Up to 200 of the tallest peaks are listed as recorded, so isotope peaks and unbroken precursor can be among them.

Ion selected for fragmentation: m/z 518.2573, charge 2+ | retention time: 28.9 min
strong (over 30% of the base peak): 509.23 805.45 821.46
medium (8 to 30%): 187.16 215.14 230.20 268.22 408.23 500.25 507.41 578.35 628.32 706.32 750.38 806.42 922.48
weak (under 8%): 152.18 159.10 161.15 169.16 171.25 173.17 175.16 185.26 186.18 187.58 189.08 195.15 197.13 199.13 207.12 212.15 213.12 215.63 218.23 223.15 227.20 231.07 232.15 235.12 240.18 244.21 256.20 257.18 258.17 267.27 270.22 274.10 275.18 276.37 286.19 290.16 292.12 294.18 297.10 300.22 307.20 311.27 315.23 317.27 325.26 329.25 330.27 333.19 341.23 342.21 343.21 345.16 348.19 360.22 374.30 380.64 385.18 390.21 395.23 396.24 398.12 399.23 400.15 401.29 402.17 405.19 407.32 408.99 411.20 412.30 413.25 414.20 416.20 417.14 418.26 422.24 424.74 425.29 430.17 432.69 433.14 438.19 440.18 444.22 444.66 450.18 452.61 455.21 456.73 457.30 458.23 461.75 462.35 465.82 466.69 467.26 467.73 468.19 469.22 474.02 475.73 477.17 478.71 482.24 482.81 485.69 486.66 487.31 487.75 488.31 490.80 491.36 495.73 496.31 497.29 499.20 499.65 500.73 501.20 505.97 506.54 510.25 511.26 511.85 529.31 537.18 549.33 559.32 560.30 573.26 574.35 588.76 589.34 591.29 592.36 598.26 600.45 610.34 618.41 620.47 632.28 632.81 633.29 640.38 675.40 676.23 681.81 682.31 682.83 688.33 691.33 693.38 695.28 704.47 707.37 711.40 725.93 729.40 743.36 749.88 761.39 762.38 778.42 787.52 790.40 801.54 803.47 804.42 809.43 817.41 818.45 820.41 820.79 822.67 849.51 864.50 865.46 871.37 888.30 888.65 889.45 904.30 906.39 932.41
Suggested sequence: LTAGDAVTC(cam)K, very high
Molecular formula: C42H74N12O16S
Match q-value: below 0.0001
Protein's organism: Prymnesium parvum
Precursor neutral mass: 1034.500 Da
Order taken from the database: none
Labelled peaks:
  187.16 a2
  197.13 b2-18
  215.14 b2
  258.17 a3
  268.22 b3-18
  307.20 y2
  315.23 a4
  343.21 b4
  408.23 y3
  411.20 y8(2+)
  440.18 b5-18
  458.23 b5
  461.75 y9(2+)
  507.41 y4
  509.23 prec-18(2+)
  511.26 b6-18
  578.35 y5
  610.34 b7-18
  628.32 b7
  675.40 y6-18
  676.23 y6-18 M+1
  693.38 y6
  750.38 y7
  804.42 y8-17
  821.46 y8
  889.45 b9
  922.48 y9

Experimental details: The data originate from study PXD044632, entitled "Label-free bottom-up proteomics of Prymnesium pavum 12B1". Derived from Prymnesium parvum. Conditions of this sample: strain: 12B1; material: lyophilized cell pellet; extract: tryptic peptides (urea/SDS lysate). Protein digestion was performed with trypsin. Instrument used: Orbitrap Fusion. Fragmentation used: CID. Expect fragment mass errors of up to 0.5 m/z.